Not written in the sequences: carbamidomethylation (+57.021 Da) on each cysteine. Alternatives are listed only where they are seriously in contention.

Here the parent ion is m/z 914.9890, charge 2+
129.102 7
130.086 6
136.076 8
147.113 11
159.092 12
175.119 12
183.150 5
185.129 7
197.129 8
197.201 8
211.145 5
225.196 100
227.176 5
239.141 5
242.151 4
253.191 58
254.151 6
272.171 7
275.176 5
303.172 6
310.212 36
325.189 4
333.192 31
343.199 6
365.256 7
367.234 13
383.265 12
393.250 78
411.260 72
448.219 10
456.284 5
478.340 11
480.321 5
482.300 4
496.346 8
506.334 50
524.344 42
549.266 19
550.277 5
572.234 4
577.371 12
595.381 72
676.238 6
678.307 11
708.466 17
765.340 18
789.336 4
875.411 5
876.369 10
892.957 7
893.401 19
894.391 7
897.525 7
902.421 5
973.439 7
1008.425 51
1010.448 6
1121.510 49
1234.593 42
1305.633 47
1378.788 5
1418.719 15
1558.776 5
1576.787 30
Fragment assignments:
y(1)	147.11
y(2)	333.19
y(3)	448.22
y(4)	549.27
y(5)	678.31
y(6)	765.34
y(7)	893.40
y(8)	1008.43
y(9)	1121.51
y(10)	1234.59
y(11)	1305.63
y(12)	1418.72
y(14)	1576.79
b(2)	253.19
b(3)	310.21
b(4)	411.26
b(5)	524.34
b(6)	595.38
b(7)	708.47
y(1)-H2O	129.10
y(1)-NH3	130.09
y(7)-NH3	876.37
y(14)-H2O	1558.78
b(4)-H2O	393.25
b(5)-H2O	506.33
b(6)-H2O	577.37
a(2)	225.20
a(4)	383.27
a(5)	496.35
int LA	185.13
int LI	227.18
int GTLA	343.20
imm(W)	159.09
Candidate: [+26.0157]-ILGTLALIDQSETDWK 85%
PTMs: an acetaldehyde adduct on the N-terminus
Explained intensity: 83%
Protein: Inorganic pyrophosphatase 2, mitochondrial (Ppa2, Q91VM9)
Neutral mass: 1827.963 Da
Residues the ladder does not order: I1-L2

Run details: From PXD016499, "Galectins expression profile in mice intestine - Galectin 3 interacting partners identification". Sample organism: Mus musculus. The sample: strain: C57BL/6; material: jejunum enterocytes. Digested with trypsin. MS2 fragmentation method: HCD.